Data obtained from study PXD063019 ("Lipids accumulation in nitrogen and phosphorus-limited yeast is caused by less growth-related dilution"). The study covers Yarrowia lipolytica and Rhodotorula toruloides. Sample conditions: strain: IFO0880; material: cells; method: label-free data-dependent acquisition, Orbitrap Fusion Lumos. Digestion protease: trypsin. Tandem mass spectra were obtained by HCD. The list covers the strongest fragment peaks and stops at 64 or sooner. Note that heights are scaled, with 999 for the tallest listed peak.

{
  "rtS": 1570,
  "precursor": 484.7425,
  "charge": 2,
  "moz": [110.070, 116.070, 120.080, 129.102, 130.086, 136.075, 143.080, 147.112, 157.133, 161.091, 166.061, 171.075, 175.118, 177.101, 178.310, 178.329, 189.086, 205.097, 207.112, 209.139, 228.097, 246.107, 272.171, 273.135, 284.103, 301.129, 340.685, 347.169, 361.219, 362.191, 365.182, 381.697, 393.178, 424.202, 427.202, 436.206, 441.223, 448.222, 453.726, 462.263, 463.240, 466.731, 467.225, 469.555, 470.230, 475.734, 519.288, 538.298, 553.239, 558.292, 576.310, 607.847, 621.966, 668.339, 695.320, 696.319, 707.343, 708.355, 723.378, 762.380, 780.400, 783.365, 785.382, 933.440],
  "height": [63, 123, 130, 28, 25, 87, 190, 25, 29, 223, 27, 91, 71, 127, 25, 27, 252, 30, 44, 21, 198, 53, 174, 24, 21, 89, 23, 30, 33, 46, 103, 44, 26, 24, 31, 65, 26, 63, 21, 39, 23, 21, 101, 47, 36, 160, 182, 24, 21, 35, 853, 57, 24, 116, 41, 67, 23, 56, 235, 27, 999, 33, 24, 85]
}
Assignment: STGFGGTSVR, probability 0.99
Theoretical neutral mass: 967.4723 Da; Error: -1.9 ppm; Bond coverage: 8 of 9; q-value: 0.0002; Measured neutral mass: 967.470 Da; Order not fixed by the main ion series: S8-V9
Ions assigned: 780.400 y8, 576.310 y6, 189.086 b2, 723.378 y7, 161.091 a2, 228.097 b3-H2O, 519.288 y5, 475.734 parent-H2O 2+, 120.080 imm. F, 177.101 internal GF-CO, 365.182 a4, 171.075 b2-H2O, 175.118 y1, 246.107 b3, 362.191 y7 2+, 381.697 y8-H2O 2+, 462.263 y4, 558.292 y6-H2O, 361.219 y3, 205.097 internal GF, 762.380 y8-H2O, 393.178 b4, 441.223 y9 2+